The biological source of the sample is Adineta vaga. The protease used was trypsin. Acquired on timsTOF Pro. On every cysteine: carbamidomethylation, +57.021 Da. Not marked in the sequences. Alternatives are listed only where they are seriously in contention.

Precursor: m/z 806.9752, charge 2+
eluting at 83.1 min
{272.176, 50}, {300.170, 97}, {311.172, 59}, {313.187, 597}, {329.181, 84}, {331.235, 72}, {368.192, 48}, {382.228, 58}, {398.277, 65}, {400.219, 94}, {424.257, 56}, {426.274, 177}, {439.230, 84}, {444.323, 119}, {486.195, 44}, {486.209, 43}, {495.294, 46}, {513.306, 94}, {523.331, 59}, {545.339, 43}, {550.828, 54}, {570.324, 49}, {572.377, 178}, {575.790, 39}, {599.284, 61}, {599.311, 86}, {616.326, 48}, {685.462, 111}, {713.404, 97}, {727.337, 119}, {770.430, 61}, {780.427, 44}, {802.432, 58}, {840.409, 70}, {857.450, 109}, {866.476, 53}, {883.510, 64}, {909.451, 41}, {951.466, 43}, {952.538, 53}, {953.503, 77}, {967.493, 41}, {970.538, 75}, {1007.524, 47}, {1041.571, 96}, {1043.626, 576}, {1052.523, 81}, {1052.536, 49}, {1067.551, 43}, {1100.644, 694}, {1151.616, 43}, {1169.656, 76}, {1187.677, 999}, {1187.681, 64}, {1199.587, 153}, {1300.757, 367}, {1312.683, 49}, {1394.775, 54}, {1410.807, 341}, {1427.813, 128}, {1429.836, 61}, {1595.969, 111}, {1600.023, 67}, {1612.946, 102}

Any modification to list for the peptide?
Modifications to report: none.

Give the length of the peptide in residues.
Residue count: 15.

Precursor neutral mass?
From (m/z − 1.00728) × 2 we get 1611.936 Da.

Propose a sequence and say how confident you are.
ALQISGPFNLQLIAK
Confidence in the match: confident, 99%

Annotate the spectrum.
311.172 -> int QIS-18, 313.187 -> b3, 329.181 -> int QIS, 331.235 -> y3, 398.277 -> a4, 426.274 -> b4, 444.323 -> y4, 495.294 -> b5-18, 513.306 -> b5, 550.828 -> y10^2, 570.324 -> b6, 572.377 -> y5, 685.462 -> y6, 713.404 -> int PFNLQL, 1041.571 -> b10, 1043.626 -> y9, 1100.644 -> y10, 1151.616 -> b11-18, 1169.656 -> y11-18, 1187.677 -> y11, 1300.757 -> y12, 1410.807 -> y13-18, 1612.946 -> parent

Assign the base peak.
The ion y11 gives the peak at m/z 1187.677; it corresponds to the last 11 residues (SGPFNLQLIAK), charge 1+.

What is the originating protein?
Dihydroorotase (EDS130_LOCUS7999, A0A813WY24, Adineta ricciae), residues 1201 to 1215 (not unique: other genes encoding it, 9).

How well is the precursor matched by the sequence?
The calculated m/z is 806.9747, so the error is +0.6 ppm.